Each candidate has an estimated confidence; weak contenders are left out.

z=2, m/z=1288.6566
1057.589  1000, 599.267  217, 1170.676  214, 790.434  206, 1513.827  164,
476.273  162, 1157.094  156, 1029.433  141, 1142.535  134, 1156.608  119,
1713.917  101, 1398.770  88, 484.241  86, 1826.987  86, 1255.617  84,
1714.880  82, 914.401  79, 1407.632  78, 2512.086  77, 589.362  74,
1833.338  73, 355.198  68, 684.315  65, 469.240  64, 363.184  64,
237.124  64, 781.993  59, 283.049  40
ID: TYPSGLEDSLDDIIPAVSNILTDK
Certainty: probable
Next best: -
Formula: C113H182N26O42
Mass error: +3.2 ppm
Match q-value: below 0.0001
Precursor neutral mass: 2575.299 Da
Order not shown by the fragments: T1-Y2, P3-D8, S9-L10, D12-I13, P15-V17, S18-N19, T22-K24
Ion assignments: 237.124 is a2, 355.198 is int. PSGL, 363.184 is y3, 469.240 is int. PAVSN, 476.273 is y4, 484.241 is int. PSGLE, 589.362 is y5, 599.267 is int. PSGLED, 790.434 is y7, 1057.589 is y10, 1156.608 is y22++, 1170.676 is y11, 1398.770 is y13, 1513.827 is y14, 1713.917 is y16

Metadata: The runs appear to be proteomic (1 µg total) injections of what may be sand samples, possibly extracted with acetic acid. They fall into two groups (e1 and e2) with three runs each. The protease used was trypsin. The technique used to fragment the peptides was HCD.